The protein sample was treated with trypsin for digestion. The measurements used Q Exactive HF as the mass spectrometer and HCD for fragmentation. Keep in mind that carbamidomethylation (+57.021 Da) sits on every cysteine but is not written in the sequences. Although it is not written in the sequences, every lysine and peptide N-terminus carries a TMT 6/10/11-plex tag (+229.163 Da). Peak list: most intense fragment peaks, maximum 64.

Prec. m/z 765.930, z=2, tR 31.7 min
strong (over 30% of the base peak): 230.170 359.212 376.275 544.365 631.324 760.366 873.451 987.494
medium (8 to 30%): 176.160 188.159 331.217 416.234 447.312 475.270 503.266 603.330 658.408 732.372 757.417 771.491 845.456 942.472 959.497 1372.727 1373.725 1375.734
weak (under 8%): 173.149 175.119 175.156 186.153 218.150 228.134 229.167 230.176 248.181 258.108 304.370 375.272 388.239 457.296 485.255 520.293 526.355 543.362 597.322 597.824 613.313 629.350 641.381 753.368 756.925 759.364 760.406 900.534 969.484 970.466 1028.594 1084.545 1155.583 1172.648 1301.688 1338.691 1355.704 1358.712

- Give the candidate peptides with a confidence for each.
  EGSQELNPAK
Conf.: 0.99

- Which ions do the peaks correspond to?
  376.275 -> y1, 447.312 -> y2, 544.365 -> y3, 658.408 -> y4, 771.491 -> y5, 900.534 -> y6, 1028.594 -> y7, 1172.648 -> y9, 359.212 -> b1, 416.234 -> b2, 503.266 -> b3, 631.324 -> b4, 760.366 -> b5, 873.451 -> b6, 987.494 -> b7, 1084.545 -> b8, 1155.583 -> b9, 526.355 -> y3-18, 641.381 -> y4-17, 485.255 -> b3-18, 613.313 -> b4-18, 969.484 -> b7-18, 970.466 -> b7-17, 331.217 -> a1, 388.239 -> a2, 475.270 -> a3, 603.330 -> a4, 732.372 -> a5, 845.456 -> a6, 959.497 -> a7, 756.925 -> prec-18(2+), 757.417 -> prec-17(2+), 228.134 -> int(LN), 258.108 -> int(QE), 230.170 -> whole tag

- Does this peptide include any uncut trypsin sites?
  It has none.

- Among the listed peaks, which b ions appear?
  b1, b2, b3, b4, b5, b6, b7, b8 and b9.

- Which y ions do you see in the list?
  y1, y2, y3, y4, y5, y6, y7 and y9.

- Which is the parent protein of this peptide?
  Cadherin-17 (CDH17, Q12864), residues 194 to 203.